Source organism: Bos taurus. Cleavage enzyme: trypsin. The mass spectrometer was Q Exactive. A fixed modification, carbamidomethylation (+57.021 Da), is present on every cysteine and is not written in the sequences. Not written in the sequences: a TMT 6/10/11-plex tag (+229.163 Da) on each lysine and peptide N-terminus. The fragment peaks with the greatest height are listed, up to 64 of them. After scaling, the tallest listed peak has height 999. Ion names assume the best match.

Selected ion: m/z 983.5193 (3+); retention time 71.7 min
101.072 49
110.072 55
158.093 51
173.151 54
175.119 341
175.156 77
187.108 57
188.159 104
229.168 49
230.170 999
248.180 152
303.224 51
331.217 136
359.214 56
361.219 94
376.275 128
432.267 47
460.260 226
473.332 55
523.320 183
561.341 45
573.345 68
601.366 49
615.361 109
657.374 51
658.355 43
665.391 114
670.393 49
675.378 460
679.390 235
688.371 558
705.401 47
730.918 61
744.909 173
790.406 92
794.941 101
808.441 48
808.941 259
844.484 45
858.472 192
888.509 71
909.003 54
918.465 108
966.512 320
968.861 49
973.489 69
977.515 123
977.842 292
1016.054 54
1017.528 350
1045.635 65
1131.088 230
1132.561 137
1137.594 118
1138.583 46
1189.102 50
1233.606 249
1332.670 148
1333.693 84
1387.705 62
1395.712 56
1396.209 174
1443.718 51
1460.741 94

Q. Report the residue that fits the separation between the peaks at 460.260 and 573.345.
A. The gap comes to 113.085. The residue that fits is leucine or isoleucine (L/I), residue mass 113.084.

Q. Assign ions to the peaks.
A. 175.119 -> y1+ +R, 361.219 -> y3+ +SV, 561.341 -> y5+ +SI, 675.378 -> y6+ +N, 790.406 -> y7+ +D, 918.465 -> y8+ +Q, 1017.528 -> y9+ +V, 1132.561 -> y10+ +D, 1233.606 -> y11+ +T, 1332.670 -> y12+ +V, 1460.741 -> y13+ +Q, 1131.088 -> y18++, 331.217 -> b1+ +T, 460.260 -> b2+ +E, 573.345 -> b3+ +I, 688.371 -> b4+ +D, 1045.635 -> b5+ +K, 523.320 -> b5++, 615.361 -> b7++ +PS, 679.390 -> b8++ +Q, 744.909 -> b9++ +M, 808.941 -> b10++ +Q, 858.472 -> b11++ +V, 909.003 -> b12++ +T, 966.512 -> b13++ +D, 1016.054 -> b14++ +V, 1137.594 -> b16++ +QD, 1387.705 -> b21++, 158.093 -> y1-NH3+, 657.374 -> y6-H2O+, 658.355 -> y6-NH3+, 1443.718 -> y13-NH3+, 303.224 -> a1+, 432.267 -> a2+, 977.515 -> precursor-H2O+++, 977.842 -> precursor-NH3+++, 187.108 -> int. SV, 101.072 -> Imm-Q, 230.170 -> intact tag

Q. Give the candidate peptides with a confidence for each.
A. TEIDKPSQMQVTDVQDNSISVR
Match probability: 0.99
Close rivals: -

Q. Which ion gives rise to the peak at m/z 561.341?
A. m/z 561.341 is identified as y5+, representing the last 5 residues (SISVR), charge 1+.

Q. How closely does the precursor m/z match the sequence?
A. By calculation the m/z is 983.5182, which means an error of +1.2 ppm.